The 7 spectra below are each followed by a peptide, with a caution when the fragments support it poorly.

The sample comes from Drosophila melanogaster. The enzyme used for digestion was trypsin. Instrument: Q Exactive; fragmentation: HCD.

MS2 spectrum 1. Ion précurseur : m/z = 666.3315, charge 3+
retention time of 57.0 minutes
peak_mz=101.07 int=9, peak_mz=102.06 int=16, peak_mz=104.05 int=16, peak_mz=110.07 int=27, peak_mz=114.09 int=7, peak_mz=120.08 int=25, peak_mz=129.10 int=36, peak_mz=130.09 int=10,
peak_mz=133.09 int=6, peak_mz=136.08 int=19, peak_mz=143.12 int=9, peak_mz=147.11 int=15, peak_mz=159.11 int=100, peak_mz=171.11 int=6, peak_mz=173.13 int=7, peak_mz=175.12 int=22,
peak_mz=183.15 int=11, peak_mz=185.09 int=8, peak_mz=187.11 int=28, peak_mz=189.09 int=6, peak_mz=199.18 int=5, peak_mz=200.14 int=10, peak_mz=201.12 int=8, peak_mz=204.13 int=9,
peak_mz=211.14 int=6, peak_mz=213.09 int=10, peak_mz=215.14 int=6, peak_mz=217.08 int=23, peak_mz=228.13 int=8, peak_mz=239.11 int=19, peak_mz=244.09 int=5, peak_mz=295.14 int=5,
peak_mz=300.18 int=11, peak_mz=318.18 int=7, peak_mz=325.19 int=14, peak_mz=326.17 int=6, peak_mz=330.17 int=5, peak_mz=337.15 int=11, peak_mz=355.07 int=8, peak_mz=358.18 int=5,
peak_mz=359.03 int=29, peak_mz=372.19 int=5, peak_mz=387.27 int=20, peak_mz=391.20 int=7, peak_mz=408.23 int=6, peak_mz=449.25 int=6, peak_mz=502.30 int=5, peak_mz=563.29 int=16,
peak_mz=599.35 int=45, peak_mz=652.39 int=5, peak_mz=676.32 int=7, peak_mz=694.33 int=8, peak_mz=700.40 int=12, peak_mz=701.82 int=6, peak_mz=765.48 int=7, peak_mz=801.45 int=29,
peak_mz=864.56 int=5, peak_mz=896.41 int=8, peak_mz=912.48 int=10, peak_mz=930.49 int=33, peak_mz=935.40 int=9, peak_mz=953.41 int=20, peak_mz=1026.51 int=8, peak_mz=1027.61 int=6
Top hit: HTPLNMSN[Deamidated]GIETTPDLVR as its M+1 isotope (good)
Mods: deamidation on N8
Calculated mass: 1994.9731 Da
Residues the ladder does not order: H1-T2, P3-L4, S7-G9, L16-V17
Annotation: 175.12 = y1+ | 387.27 = y3+ | 502.30 = y4+ | 599.35 = y5+ | 300.18 = y5++ | 700.40 = y6+ | 801.45 = y7+ | 930.49 = y8+ | 239.11 = b2+ | 449.25 = b4+ | 563.29 = b5+ | 694.33 = b6+ | 953.41 = b9+ | 912.48 = y8-H2O+ | 676.32 = b6-H2O+ | 935.40 = b9-H2O+ | 325.19 = int(PLN) | 102.06 = imm E | 104.05 = imm M | 110.07 = imm H

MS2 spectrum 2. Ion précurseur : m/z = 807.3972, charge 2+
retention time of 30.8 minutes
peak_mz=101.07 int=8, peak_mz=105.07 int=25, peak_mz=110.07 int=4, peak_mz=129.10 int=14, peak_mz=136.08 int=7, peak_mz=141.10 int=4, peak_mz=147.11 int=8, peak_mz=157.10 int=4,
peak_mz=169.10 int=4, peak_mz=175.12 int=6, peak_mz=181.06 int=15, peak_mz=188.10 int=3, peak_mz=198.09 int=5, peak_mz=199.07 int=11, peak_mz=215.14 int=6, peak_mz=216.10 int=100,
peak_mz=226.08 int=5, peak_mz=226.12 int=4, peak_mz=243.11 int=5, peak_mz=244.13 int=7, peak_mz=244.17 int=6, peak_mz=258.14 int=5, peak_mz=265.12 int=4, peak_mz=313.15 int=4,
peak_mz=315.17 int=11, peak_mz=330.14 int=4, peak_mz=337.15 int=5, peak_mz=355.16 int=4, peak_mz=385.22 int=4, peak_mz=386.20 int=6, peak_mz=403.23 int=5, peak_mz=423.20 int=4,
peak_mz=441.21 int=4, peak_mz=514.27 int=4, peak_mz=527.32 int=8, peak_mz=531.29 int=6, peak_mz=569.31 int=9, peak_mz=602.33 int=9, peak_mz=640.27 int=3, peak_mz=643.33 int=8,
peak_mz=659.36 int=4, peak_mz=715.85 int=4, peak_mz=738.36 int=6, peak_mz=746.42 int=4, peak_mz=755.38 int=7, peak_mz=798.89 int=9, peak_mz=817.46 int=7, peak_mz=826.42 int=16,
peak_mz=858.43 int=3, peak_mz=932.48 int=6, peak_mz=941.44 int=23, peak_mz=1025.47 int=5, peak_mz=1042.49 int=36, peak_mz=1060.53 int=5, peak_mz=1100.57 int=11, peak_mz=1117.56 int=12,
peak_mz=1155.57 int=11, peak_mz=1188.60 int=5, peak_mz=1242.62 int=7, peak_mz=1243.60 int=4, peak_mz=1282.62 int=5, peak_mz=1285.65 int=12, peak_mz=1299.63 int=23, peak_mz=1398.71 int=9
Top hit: SQVGSLTDAH[Oxidation]AQQQK (fair)
Annotation: 147.11 = y1+ | 403.23 = y3+ | 531.29 = y4+ | 602.33 = y5+ | 755.38 = y6+ | 826.42 = y7+ | 941.44 = y8+ | 1042.49 = y9+ | 1155.57 = y10+ | 1242.62 = y11+ | 1299.63 = y12+ | 1398.71 = y13+ | 216.10 = b2+ | 315.17 = b3+ | 129.10 = y1-H2O+ | 258.14 = y2-NH3+ | 385.22 = y3-H2O+ | 386.20 = y3-NH3+ | 514.27 = y4-NH3+ | 738.36 = y6-NH3+ | 1025.47 = y9-NH3+ | 198.09 = b2-H2O+ | 199.07 = b2-NH3+ | 355.16 = b4-NH3+ | 441.21 = b5-H2O+ | 188.10 = a2+ | 798.89 = precursor-NH3++ | 157.10 = int(VG) | 215.14 = int(LT) | 226.12 = int(VGS-H2O) | 244.13 = int(VGS) | 101.07 = imm Q | 110.07 = imm H

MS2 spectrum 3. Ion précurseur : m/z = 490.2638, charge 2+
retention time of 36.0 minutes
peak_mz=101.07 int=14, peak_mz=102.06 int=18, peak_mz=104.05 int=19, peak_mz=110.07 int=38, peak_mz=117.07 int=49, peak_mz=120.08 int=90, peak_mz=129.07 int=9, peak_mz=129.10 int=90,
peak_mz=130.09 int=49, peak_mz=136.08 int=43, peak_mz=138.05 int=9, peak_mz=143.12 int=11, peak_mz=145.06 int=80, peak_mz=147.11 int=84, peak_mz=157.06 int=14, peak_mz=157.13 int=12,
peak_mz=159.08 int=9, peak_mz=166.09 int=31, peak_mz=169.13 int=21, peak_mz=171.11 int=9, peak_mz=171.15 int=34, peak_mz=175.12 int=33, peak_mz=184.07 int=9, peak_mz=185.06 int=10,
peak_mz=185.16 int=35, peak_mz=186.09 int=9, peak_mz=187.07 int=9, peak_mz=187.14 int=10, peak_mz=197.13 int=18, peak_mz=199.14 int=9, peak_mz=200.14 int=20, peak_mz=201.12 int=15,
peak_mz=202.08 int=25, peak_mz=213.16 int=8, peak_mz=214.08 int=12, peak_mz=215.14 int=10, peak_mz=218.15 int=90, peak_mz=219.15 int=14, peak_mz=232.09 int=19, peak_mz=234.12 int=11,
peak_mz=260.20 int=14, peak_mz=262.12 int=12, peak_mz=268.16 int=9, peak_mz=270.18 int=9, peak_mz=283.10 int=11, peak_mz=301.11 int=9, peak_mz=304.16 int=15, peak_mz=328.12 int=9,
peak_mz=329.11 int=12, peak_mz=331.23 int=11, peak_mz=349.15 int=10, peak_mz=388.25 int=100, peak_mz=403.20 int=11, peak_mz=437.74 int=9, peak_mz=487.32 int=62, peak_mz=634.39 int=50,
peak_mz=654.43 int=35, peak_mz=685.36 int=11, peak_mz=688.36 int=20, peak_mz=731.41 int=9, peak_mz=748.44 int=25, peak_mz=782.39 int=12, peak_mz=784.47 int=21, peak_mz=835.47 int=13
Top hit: SGSNFVGIAK (firm)
Mods: none
Calculated mass: 978.5134 Da
Residues the ladder does not order: S1-G2
Annotation: 147.11 = y1+ | 218.15 = y2+ | 331.23 = y3+ | 388.25 = y4+ | 487.32 = y5+ | 634.39 = y6+ | 748.44 = y7+ | 835.47 = y8+ | 145.06 = b2+ | 232.09 = b3+ | 129.10 = y1-H2O+ | 130.09 = y1-NH3+ | 200.14 = y2-H2O+ | 201.12 = y2-NH3+ | 731.41 = y7-NH3+ | 437.74 = y9-H2O++ | 214.08 = b3-H2O+ | 328.12 = b4-H2O+ | 329.11 = b4-NH3+ | 117.07 = a2+ | 143.12 = int(GI-CO) | 171.11 = int(GI) | 184.07 = int(SN-H2O) | 202.08 = int(SN) | 234.12 = int(NF-CO) | 262.12 = int(NF) | 270.18 = int(VGI) | 304.16 = int(FVG) | 349.15 = int(SNF) | 120.08 = imm F

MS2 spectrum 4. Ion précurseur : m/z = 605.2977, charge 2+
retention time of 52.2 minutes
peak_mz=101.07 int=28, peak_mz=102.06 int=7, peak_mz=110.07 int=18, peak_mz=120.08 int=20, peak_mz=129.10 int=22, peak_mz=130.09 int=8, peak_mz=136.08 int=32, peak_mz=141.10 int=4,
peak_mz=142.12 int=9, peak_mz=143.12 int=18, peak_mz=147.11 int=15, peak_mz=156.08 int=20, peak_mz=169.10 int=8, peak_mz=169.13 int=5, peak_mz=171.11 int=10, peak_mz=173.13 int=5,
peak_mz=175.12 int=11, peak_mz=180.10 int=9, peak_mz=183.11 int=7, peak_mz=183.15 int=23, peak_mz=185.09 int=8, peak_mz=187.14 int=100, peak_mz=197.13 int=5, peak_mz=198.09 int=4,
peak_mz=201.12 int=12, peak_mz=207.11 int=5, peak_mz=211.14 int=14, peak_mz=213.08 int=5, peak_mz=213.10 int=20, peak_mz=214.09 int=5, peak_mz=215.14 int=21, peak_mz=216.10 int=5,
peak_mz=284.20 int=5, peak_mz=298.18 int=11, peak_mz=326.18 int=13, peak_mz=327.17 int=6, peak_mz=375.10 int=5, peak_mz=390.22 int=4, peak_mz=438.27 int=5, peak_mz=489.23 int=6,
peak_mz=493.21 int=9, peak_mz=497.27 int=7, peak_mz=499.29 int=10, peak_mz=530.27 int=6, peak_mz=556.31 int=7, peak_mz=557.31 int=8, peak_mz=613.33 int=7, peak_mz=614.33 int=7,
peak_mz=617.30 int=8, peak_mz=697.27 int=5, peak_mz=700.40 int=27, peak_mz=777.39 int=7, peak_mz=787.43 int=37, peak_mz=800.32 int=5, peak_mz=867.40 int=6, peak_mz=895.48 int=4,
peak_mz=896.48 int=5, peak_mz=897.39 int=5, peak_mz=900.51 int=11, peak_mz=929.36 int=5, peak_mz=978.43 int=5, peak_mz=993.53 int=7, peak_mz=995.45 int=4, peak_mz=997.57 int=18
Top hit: TLQSYSGFIGH (firm)
Mods: none
Calculated mass: 1208.5826 Da
Residues the ladder does not order: T1-L2, S4-Y5, G7-F8
Annotation: 156.08 = y1+ | 213.10 = y2+ | 326.18 = y3+ | 530.27 = y5+ | 617.30 = y6+ | 867.40 = y8+ | 995.45 = y9+ | 215.14 = b2+ | 978.43 = y9-NH3+ | 489.23 = y9-H2O++ | 197.13 = b2-H2O+ | 187.14 = a2+ | 101.07 = imm Q | 110.07 = imm H | 120.08 = imm F | 136.08 = imm Y

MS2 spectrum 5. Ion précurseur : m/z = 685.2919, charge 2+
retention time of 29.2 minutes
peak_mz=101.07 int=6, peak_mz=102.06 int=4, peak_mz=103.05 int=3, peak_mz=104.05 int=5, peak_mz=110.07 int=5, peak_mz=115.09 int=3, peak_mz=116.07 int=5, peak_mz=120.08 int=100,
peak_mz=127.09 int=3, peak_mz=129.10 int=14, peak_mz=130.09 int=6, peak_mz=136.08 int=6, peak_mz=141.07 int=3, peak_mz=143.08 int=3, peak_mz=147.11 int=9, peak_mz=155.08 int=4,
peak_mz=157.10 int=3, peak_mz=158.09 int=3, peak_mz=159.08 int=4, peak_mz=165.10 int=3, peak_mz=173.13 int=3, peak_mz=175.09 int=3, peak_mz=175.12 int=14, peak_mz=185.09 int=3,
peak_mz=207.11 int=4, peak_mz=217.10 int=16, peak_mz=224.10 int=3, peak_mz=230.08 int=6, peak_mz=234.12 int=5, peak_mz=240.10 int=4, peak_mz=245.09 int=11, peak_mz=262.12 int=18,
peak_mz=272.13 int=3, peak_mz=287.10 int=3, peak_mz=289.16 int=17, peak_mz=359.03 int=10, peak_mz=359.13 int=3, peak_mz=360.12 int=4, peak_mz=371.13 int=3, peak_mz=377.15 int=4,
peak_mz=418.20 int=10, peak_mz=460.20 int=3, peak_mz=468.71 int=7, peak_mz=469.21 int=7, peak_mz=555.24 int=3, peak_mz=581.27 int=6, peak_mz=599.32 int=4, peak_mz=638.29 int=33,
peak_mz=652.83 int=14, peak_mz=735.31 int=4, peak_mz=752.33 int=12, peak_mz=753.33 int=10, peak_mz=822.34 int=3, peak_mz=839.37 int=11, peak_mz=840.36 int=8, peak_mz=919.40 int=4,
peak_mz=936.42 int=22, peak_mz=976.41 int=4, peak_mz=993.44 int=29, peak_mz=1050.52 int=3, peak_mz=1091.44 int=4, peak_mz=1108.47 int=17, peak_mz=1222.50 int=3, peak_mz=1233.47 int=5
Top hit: FNN[Deamidated]GPSNGYENR (firm)
Mods: deamidation on N3
Calculated mass: 1368.5695 Da
Residues the ladder does not order: none
Annotation: 175.12 = y1+ | 289.16 = y2+ | 418.20 = y3+ | 581.27 = y4+ | 638.29 = y5+ | 752.33 = y6+ | 839.37 = y7+ | 936.42 = y8+ | 468.71 = y8++ | 993.44 = y9+ | 1108.47 = y10+ | 1222.50 = y11+ | 262.12 = b2+ | 377.15 = b3+ | 158.09 = y1-NH3+ | 272.13 = y2-NH3+ | 735.31 = y6-NH3+ | 822.34 = y7-NH3+ | 919.40 = y8-NH3+ | 460.20 = y8-NH3++ | 976.41 = y9-NH3+ | 1091.44 = y10-NH3+ | 245.09 = b2-NH3+ | 359.13 = b3-H2O+ | 360.12 = b3-NH3+ | 234.12 = a2+ | 127.09 = int(GP-CO) | 155.08 = int(GP) | 157.10 = int(PS-CO) | 185.09 = int(PS) | 230.08 = int(NN[Deamidated]) | 287.10 = int(NN[Deamidated]G) | 102.06 = imm E | 120.08 = imm F | 136.08 = imm Y

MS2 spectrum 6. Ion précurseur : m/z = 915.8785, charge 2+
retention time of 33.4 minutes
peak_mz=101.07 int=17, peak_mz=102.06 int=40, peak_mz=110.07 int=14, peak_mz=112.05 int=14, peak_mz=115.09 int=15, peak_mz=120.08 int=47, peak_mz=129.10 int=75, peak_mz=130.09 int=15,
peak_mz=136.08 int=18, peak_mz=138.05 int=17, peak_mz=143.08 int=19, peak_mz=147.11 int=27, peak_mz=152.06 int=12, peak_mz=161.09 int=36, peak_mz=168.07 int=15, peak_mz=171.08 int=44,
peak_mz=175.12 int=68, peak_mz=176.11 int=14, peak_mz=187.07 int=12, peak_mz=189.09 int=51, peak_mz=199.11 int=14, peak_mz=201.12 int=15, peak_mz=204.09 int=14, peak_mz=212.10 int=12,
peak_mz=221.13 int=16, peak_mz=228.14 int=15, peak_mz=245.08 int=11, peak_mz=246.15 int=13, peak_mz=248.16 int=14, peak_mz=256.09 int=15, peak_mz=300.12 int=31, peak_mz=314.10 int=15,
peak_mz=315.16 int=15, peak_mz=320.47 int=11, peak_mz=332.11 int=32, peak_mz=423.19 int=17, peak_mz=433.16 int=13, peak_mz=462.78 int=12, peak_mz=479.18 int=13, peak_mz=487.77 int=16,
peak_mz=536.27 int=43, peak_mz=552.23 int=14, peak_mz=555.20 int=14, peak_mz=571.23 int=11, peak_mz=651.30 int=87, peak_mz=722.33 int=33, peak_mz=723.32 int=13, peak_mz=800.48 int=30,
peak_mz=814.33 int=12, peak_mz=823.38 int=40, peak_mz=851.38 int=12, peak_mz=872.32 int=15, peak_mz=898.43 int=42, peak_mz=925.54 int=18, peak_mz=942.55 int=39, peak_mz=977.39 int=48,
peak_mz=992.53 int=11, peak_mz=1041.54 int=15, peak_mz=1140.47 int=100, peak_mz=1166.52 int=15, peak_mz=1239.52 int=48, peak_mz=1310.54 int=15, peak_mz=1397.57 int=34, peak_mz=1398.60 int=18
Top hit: FTDDGEDEVTAN[Deamidated]SSNTK (firm)
Mods: deamidation on N12
Calculated mass: 1829.7439 Da
Residues the ladder does not order: F1-D4, G5-E6, D7-V9, S13-N15
Annotation: 147.11 = y1+ | 248.16 = y2+ | 536.27 = y5+ | 651.30 = y6+ | 722.33 = y7+ | 823.38 = y8+ | 1166.52 = y11+ | 479.18 = b4+ | 129.10 = y1-H2O+ | 130.09 = y1-NH3+ | 221.13 = a2+ | 314.10 = int(TDD-H2O) | 332.11 = int(TDD) | 102.06 = imm E | 120.08 = imm F

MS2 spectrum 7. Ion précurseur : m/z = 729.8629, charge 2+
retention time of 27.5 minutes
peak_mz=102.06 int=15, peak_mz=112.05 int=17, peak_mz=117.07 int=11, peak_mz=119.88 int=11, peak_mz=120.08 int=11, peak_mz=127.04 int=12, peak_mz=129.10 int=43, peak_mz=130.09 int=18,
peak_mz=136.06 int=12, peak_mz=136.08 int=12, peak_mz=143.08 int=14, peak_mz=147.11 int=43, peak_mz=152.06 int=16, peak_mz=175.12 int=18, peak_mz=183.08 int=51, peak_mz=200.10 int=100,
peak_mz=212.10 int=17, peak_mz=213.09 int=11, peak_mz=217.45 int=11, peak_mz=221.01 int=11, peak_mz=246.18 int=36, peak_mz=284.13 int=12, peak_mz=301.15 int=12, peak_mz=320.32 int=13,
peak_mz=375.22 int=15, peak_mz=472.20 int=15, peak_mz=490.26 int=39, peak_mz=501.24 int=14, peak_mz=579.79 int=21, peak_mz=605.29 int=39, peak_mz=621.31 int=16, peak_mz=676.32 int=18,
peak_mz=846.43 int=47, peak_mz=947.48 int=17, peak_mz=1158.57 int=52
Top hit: AQTPNTGLAN[Deamidated]GGTQK (firm)
Mods: deamidation on N10
Calculated mass: 1457.7110 Da
Residues the ladder does not order: A1-Q2, P4-N5, G7-L8, G11-Q14
Annotation: 147.11 = y1+ | 490.26 = y5+ | 605.29 = y6+ | 676.32 = y7+ | 846.43 = y9+ | 947.48 = y10+ | 1158.57 = y12+ | 579.79 = y12++ | 200.10 = b2+ | 301.15 = b3+ | 129.10 = y1-H2O+ | 130.09 = y1-NH3+ | 621.31 = y13-H2O++ | 183.08 = b2-NH3+ | 284.13 = b3-NH3+ | 212.10 = int(PN)